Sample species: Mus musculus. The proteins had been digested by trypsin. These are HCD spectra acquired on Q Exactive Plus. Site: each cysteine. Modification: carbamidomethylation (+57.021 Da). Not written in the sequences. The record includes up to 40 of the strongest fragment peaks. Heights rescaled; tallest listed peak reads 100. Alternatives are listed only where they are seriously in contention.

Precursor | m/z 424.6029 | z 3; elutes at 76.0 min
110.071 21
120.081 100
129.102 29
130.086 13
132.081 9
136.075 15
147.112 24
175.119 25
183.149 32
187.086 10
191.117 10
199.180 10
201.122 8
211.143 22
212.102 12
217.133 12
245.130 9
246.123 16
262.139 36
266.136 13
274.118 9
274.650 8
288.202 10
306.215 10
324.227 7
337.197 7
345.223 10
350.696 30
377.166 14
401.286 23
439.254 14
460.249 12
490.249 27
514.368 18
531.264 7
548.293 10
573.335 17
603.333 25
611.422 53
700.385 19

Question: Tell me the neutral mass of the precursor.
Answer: 1270.787 Da. Working: subtract the proton mass 1.00728 from the m/z, then multiply by 3.

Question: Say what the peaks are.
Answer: 175.119 y1 | 288.202 y2 | 401.286 y3 | 514.368 y4 | 611.422 y5 | 306.215 y5^2 | 337.197 b3 | 548.293 b5 | 274.650 b5^2 | 531.264 b5-NH3 | 266.136 b5-NH3^2 | 324.227 internal LPI | 110.071 imm(H)

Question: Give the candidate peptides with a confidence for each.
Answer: KAHPNLPILIR 99%

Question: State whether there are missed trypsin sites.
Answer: n = 1; after K1.